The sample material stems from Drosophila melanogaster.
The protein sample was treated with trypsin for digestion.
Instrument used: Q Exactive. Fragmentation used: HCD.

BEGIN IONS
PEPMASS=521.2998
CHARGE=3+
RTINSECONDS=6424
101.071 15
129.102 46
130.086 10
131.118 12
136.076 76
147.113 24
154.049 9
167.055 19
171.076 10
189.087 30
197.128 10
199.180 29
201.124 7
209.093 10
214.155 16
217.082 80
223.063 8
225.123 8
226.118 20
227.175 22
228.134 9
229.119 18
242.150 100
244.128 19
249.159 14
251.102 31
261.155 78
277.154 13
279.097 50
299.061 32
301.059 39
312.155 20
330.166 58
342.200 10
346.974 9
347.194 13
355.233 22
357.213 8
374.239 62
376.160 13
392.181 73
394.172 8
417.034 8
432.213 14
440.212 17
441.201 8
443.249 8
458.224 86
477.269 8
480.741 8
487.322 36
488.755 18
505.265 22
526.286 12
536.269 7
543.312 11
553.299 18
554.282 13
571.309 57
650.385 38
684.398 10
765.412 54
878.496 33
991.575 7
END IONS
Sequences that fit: {"SEIQILIDYLLNK": "99%"}
Modifications: none; Chemical formula: C72H120N16O22; Calculated mass: 1560.8763 Da; Precursor error: +0.8 ppm; Intensity explained: 82%; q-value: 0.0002; Source protein: Aluminum tubes, isoform G (alt, Q960Y8); Location: 318-330; Measured neutral mass: 1560.878 Da
Labelled peaks: 101.071 is immonium Q; 129.102 is y1-18; 130.086 is y1-17; 136.076 is immonium Y; 147.113 is y1; 189.087 is a2; 199.180 is int(IL-28); 201.124 is int(ID-28); 214.155 is int(IQ-28); 217.082 is b2; 227.175 is int(IL); 228.134 is int(LN); 229.119 is int(ID); 242.150 is int(IQ); 244.128 is y2-17; 249.159 is int(YL-28); 251.102 is int(DY-28); 261.155 is y2; 277.154 is int(YL); 279.097 is int(DY); 312.155 is b3-18; 330.166 is b3; 342.200 is int(LID); 355.233 is int(IQI); 357.213 is y3-17; 374.239 is y3; 392.181 is int(IDY); 440.212 is b4-18; 441.201 is b4-17; 458.224 is b4; 487.322 is y4; 505.265 is int(LIDY); 543.312 is a5; 553.299 is b5-18; 554.282 is b5-17; 571.309 is b5; 650.385 is y5; 684.398 is b6; 765.412 is y6; 878.496 is y7; 991.575 is y8